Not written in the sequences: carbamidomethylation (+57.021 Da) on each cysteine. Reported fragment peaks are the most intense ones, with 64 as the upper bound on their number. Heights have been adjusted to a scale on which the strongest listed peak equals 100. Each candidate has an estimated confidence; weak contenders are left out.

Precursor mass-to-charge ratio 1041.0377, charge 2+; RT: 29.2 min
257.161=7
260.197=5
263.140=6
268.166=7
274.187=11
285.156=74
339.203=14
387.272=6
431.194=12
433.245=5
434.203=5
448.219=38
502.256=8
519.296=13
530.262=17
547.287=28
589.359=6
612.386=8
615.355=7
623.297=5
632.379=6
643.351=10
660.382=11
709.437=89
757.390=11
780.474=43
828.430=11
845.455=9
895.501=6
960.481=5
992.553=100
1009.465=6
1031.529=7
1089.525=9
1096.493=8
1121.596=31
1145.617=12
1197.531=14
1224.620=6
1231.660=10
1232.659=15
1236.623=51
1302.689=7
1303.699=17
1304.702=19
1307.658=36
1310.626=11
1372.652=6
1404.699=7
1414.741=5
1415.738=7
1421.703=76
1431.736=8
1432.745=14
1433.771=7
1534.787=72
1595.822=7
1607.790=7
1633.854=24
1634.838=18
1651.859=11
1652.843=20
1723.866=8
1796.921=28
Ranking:
1. NGIYVLNADEPDAPPQIVR (very high, 99%)
Modified residues: none
Precursor mass error: +0.9 ppm
Explained intensity: 73%
Cleavages seen: 14 of 18
Protein match: MYXO-CTERM domain-containing protein (MXAN_5453, Q1D177)
Location: 191-209
Protein's organism: Myxococcus xanthus
Precursor neutral mass: 2080.061 Da
Residues the ladder does not order: N1-I3, P15-Q16, V18-R19
Peaks accounted for:
257.161=7 [a3]
260.197=5 [?]
263.140=6 [int YV]
268.166=7 [?]
274.187=11 [y2]
285.156=74 [b3]
339.203=14 [int PQI]
387.272=6 [y3]
431.194=12 [b4-NH3]
433.245=5 [int GIYV]
434.203=5 [?]
448.219=38 [b4]
502.256=8 [?]
519.296=13 [a5]
530.262=17 [b5-NH3]
547.287=28 [b5]
589.359=6 [?]
612.386=8 [y5]
615.355=7 [?]
623.297=5 [?]
632.379=6 [?]
643.351=10 [b6-NH3]
660.382=11 [?]
709.437=89 [y6]
757.390=11 [b7-NH3]
780.474=43 [y7]
828.430=11 [b8-NH3]
845.455=9 [b8]
895.501=6 [y8]
960.481=5 [b9]
992.553=100 [y9]
1009.465=6 [?]
1031.529=7 [?]
1089.525=9 [b10]
1096.493=8 [?]
1121.596=31 [y10]
1145.617=12 [?]
1197.531=14 [?]
1224.620=6 [?]
1231.660=10 [?]
1232.659=15 [?]
1236.623=51 [y11]
1302.689=7 [?]
1303.699=17 [?]
1304.702=19 [?]
1307.658=36 [y12]
1310.626=11 [?]
1372.652=6 [?]
1404.699=7 [?]
1414.741=5 [?]
1415.738=7 [?]
1421.703=76 [y13]
1431.736=8 [?]
1432.745=14 [?]
1433.771=7 [?]
1534.787=72 [y14]
1595.822=7 [?]
1607.790=7 [?]
1633.854=24 [y15]
1634.838=18 [?]
1651.859=11 [?]
1652.843=20 [?]
1723.866=8 [?]
1796.921=28 [y16]

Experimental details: Sample from Myxococcus xanthus DK 1622. Cells grown exponentially in 1% CTT broth; whole-cell SLS lysis, trypsin digest and DIA, or biotin labelling, streptavidin pull-down and on-bead digest with DDA; nanoLC C18, Orbitrap Exploris 480, HCD. Sample conditions: strain: DK1622 background; material: cells. Digestion of the proteins employed trypsin. Recorded with HCD fragmentation (instrument: Orbitrap Exploris 480).